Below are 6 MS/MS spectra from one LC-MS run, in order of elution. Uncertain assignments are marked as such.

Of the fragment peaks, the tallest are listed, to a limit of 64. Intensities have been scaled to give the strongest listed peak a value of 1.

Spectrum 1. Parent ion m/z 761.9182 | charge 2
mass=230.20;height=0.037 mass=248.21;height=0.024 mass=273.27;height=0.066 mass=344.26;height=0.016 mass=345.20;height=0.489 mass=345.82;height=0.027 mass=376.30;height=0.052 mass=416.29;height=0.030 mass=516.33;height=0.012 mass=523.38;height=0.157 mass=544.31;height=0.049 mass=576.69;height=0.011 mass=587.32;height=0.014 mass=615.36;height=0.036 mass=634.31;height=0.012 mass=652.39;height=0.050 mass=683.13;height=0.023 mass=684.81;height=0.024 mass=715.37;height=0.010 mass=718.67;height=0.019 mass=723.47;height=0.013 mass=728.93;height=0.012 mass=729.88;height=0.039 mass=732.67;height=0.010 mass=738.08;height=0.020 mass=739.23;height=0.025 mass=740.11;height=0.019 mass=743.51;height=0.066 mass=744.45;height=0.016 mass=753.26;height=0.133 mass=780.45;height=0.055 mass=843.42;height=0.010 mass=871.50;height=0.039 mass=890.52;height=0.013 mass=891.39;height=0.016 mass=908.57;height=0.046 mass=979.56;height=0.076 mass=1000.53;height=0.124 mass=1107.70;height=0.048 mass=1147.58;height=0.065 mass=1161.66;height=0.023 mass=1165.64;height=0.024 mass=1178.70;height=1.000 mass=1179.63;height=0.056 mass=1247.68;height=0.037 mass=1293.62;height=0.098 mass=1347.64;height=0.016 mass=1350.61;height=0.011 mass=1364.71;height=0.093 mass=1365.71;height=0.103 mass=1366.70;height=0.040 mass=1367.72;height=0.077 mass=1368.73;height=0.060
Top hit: (tmt)-N(deam)AQAQQEFK(tmt) - 95%
Modifications: a TMT 6/10/11-plex tag on the N-terminus, deamidation on N1 and a TMT 6/10/11-plex tag on K9 | Formula: C61[13C]8H109N15[15N]2O21 | Error: +1.7 ppm | Protein: DnaJ homolog subfamily C member 7 (DNAJC7, Q99615)
Interpreted peaks:
m/z 345.20: b1
m/z 376.30: y1
m/z 416.29: b2
m/z 516.33: a3
m/z 523.38: y2
m/z 544.31: b3
m/z 615.36: b4
m/z 652.39: y3
m/z 743.51: b5
m/z 744.45: b5 isotope
m/z 753.26: parent-H2O 2+
m/z 780.45: y4
m/z 871.50: b6
m/z 890.52: y5-H2O
m/z 908.57: y5
m/z 979.56: y6
m/z 1000.53: b7
m/z 1107.70: y7
m/z 1147.58: b8
m/z 1161.66: y8-NH3
m/z 1178.70: y8
m/z 1179.63: y8 isotope

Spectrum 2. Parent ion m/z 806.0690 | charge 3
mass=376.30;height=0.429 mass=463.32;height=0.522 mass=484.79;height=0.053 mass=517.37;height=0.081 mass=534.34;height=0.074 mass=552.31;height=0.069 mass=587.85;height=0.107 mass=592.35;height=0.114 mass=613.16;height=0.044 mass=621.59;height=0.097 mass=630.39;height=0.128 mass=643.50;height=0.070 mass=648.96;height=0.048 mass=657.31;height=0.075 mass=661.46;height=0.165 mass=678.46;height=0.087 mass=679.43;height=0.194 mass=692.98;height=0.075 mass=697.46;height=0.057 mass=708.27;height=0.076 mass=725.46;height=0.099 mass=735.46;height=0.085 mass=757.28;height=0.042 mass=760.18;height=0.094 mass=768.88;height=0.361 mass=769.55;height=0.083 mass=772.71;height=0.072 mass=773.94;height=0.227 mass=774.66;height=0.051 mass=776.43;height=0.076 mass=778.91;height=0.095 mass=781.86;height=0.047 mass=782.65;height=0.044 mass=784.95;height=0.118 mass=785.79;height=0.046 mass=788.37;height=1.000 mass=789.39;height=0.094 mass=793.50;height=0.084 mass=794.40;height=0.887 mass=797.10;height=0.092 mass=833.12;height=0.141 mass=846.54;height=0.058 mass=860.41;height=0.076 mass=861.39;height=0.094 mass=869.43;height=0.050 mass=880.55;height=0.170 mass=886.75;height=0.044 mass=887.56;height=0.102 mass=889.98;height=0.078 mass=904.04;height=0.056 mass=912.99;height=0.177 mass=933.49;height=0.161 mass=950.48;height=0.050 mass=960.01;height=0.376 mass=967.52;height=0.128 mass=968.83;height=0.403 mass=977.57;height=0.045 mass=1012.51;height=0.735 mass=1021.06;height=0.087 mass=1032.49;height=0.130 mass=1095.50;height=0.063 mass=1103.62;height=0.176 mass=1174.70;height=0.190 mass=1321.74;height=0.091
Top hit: (tmt)-STVLTN(deam)GEAAM(ox)QSSNSESK(tmt) - 95%
Modifications: a TMT 6/10/11-plex tag on the N-terminus, deamidation on N6, oxidation on M11 and a TMT 6/10/11-plex tag on K19 | Formula: C92[13C]8H168N24[15N]2O40S | Error: +0.4 ppm | Protein: ATP-dependent RNA helicase DDX18 (DDX18, Q9NVP1)
Interpreted peaks:
m/z 376.30: y1
m/z 463.32: y2
m/z 517.37: b3
m/z 552.31: b9 2+
m/z 587.85: b10 2+
m/z 592.35: y3
m/z 630.39: b4
m/z 657.31: y10 2+
m/z 661.46: b11 2+ or y4-H2O
m/z 679.43: y4
m/z 692.98: y11 2+
m/z 725.46: b12 2+
m/z 757.28: y12 2+
m/z 760.18: b13-H2O 2+
m/z 768.88: b13 2+
m/z 776.43: y5-NH3
m/z 793.50: y5
m/z 846.54: b6
m/z 860.41: b15-H2O 2+
m/z 869.43: b15 2+
m/z 880.55: y6
m/z 904.04: b16-H2O 2+
m/z 912.99: b16 2+
m/z 967.52: y7
m/z 977.57: b17 2+
m/z 1021.06: b18 2+
m/z 1032.49: b8
m/z 1095.50: y8
m/z 1103.62: b9
m/z 1174.70: b10
m/z 1321.74: b11

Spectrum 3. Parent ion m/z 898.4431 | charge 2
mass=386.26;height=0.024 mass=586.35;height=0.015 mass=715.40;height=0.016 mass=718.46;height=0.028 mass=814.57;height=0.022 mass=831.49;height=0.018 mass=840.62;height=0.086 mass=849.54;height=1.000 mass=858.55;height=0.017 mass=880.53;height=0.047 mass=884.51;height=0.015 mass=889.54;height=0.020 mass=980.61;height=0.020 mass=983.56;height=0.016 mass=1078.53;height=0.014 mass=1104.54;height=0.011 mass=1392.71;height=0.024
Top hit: (tmt)-NISSSPS(ph)VESLPGGR - 85%; alternatively another sequence or form - 15%
Modifications: a TMT 6/10/11-plex tag on the N-terminus and phosphorylation on S7 | Formula: C69[13C]4H124N20[15N]O29P | Error: +0.0 ppm | Protein: TBC1 domain family member 5 (TBC1D5, Q92609)
Interpreted peaks:
m/z 386.26: y4
m/z 586.35: y6
m/z 715.40: y7
m/z 718.46: b5
m/z 814.57: y8
m/z 849.54: parent-H3PO4 2+
m/z 884.51: b7-H3PO4
m/z 889.54: parent-H2O 2+
m/z 980.61: y10-H3PO4
m/z 983.56: b8-H3PO4
m/z 1078.53: y10
m/z 1392.71: b11-H2O

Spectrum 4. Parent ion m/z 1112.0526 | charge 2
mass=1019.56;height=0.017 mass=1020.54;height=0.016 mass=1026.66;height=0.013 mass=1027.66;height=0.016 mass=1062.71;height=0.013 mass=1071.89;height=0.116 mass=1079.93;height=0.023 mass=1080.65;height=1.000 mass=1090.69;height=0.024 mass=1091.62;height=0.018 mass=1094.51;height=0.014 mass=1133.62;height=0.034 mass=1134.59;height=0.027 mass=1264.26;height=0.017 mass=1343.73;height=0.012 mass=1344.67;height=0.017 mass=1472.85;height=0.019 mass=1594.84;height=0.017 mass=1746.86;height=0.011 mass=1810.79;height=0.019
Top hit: (tmt)-ALSENSGMNPIQTM(ox)TEVR - 60%; alternatively another sequence or form - 40%
Interpreted peaks:
m/z 1090.69: y9
m/z 1091.62: y9 isotope
m/z 1133.62: b9
m/z 1134.59: b9 isotope
m/z 1343.73: b11

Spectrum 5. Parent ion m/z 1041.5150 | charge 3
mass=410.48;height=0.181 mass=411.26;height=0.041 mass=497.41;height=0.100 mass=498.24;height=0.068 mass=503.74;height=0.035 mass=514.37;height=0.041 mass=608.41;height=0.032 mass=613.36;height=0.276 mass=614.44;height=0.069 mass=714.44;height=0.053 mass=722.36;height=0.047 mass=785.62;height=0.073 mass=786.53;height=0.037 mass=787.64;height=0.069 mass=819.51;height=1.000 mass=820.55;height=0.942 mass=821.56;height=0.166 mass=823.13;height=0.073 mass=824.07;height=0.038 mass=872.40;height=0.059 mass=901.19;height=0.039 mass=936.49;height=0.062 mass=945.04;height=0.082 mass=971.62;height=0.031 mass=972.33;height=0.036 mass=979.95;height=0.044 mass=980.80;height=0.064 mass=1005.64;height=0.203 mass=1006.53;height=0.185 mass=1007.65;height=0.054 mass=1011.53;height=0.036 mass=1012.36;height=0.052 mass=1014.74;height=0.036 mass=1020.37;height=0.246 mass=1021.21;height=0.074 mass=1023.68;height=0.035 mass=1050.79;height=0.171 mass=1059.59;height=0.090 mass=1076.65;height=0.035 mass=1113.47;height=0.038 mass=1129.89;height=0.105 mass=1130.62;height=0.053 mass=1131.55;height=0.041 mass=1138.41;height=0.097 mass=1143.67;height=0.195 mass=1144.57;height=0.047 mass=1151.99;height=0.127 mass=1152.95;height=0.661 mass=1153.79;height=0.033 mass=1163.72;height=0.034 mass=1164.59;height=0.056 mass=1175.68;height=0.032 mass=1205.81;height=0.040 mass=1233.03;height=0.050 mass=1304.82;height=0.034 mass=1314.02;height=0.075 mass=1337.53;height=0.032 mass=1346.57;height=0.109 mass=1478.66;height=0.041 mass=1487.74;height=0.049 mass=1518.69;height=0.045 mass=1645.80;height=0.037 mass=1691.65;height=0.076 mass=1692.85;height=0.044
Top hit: (tmt)-GGGLVTASGGGSTNNNAGGEASAWPPQPQPR as its M+1 isotope - 85%; alternatively another sequence or form - 15%
Modifications: a TMT 6/10/11-plex tag on the N-terminus | Formula: C128[13C]4H206N41[15N]O46 | Protein: Zinc finger and BTB domain-containing protein 10 (ZBTB10, Q96DT7)
Interpreted peaks:
m/z 410.48: y7 2+
m/z 497.41: y4
m/z 514.37: b4
m/z 608.41: y5-NH3
m/z 613.36: b5
m/z 614.44: b5 isotope
m/z 714.44: b6
m/z 785.62: b7
m/z 786.53: b7 isotope
m/z 787.64: b16 2+
m/z 819.51: y7
m/z 1005.64: y8
m/z 1014.74: b22-H2O 2+
m/z 1023.68: b22 2+
m/z 1076.65: y9
m/z 1130.62: b12
m/z 1131.55: b12 isotope
m/z 1151.99: b24 2+
m/z 1163.72: y10

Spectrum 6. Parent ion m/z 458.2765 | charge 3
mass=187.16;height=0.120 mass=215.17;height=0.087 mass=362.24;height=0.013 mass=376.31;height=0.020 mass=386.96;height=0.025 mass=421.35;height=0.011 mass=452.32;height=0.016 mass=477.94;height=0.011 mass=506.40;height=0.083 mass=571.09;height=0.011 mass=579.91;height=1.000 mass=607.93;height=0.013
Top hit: TLFGLHLSQK(tmt) - 99%
Modifications: a TMT 6/10/11-plex tag on K10 | Formula: C61[13C]4H106N15[15N]O16 | Error: -0.0 ppm | Protein: Bifunctional purine biosynthesis protein ATIC (ATIC, P31939)
Interpreted peaks:
m/z 187.16: a2
m/z 215.17: b2
m/z 362.24: b3
m/z 376.31: y1
m/z 386.96: y8 3+
m/z 506.40: y7 2+
m/z 579.91: y8 2+

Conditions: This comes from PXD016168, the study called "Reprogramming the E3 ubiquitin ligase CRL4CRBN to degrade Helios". Source species: Homo sapiens. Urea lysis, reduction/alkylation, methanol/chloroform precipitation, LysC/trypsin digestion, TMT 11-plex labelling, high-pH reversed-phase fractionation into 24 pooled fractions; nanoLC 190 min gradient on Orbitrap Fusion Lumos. The sample: run type: fraction series; strain: Jurkat; material: cells; health: T-cell acute lymphoblastic leukemia cell line; time: 4 hours; tmt channels: vehicle (DMSO) x3, ALV1 1 µM, ALV2 1 µM; fraction: 10. Proteins were cut into peptides with trypsin. Data were collected with CID fragmentation on Orbitrap Fusion Lumos. Fragment tolerance: 0.5 m/z.